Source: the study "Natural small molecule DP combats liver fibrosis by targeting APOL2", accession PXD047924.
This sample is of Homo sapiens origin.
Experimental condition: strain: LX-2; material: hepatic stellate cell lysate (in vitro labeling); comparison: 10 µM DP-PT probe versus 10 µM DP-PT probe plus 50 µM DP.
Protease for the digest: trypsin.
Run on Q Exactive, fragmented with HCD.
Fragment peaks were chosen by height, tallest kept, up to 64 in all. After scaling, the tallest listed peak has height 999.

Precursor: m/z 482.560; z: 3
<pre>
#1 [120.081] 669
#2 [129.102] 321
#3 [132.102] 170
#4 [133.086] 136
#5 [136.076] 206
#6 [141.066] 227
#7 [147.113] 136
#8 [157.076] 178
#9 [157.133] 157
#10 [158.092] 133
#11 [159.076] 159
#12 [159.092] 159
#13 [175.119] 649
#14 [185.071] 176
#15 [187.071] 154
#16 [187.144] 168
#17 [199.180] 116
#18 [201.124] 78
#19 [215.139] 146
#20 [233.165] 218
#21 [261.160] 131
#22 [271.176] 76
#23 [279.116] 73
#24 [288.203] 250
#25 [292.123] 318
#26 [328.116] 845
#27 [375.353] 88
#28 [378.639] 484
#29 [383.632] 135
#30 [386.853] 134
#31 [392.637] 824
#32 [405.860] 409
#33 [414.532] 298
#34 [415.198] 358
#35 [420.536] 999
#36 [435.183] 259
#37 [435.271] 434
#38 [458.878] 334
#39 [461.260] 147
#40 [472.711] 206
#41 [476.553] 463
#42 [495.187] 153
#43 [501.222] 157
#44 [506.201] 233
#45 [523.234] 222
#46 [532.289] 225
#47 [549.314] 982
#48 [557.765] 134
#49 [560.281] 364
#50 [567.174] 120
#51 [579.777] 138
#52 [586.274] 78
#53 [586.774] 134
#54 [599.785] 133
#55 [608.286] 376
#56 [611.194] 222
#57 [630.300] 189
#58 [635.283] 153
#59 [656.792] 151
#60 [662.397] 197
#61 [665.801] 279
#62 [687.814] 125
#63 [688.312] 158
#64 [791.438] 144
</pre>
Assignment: ADTLTDEINFLR with a potassium ion in place of a proton (+37.956 Da) (unlocalised)
ID confidence: 90%
Close rivals: none
Annotated peaks: y10³⁺ at 420.536; y4 at 549.314; imm. F at 120.081; y1 at 175.119; prec-H2O³⁺ at 476.553; y3 at 435.271; y11³⁺ at 458.878; y2 at 288.203; y4-NH3 at 532.289; y8²⁺ at 523.234; y7²⁺ at 472.711; y5 at 662.397; y10²⁺ at 630.300; a2 at 159.076; y11²⁺+i at 688.312; b2 at 187.071; y6 at 791.438; y9²⁺ at 579.777; y9³⁺ at 386.853; y1-NH3 at 158.092; y11²⁺ at 687.814; y2-NH3 at 271.176